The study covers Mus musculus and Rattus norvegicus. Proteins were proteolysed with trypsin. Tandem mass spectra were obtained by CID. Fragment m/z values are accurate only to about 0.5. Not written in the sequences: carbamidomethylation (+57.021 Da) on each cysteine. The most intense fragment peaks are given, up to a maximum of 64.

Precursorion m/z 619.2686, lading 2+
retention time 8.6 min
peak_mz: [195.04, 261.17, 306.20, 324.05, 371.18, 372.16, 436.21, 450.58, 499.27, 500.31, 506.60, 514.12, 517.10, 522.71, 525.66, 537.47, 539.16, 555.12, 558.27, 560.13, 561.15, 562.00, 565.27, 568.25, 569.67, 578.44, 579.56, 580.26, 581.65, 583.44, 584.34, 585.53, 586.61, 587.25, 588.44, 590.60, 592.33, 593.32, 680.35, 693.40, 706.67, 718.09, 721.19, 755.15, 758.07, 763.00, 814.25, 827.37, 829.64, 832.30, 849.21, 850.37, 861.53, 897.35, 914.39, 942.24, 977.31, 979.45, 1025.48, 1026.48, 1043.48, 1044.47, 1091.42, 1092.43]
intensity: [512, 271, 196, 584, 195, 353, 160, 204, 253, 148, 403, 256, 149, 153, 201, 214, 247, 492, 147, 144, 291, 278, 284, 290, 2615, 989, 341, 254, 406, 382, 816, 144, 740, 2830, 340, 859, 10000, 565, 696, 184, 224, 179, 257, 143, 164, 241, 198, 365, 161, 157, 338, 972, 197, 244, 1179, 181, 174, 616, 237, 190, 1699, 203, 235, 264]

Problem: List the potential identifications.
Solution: GHESM[Oxidation]YQQNK, near certain, 99%

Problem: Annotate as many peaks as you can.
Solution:
m/z 1043.48: y8
m/z 914.39: y7
m/z 590.60: y9 2+
m/z 680.35: y5
m/z 324.05: b3
m/z 195.04: b2
m/z 827.37: y6
m/z 372.16: y3-NH3
m/z 849.21: b7
m/z 261.17: y2
m/z 721.19: b6
m/z 499.27: y4-H2O
m/z 897.35: y7-NH3
m/z 1025.48: y8-H2O
m/z 1091.42: b9
m/z 1044.47: y8 isotope

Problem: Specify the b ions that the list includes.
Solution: b2, b3, b6, b7 and b9.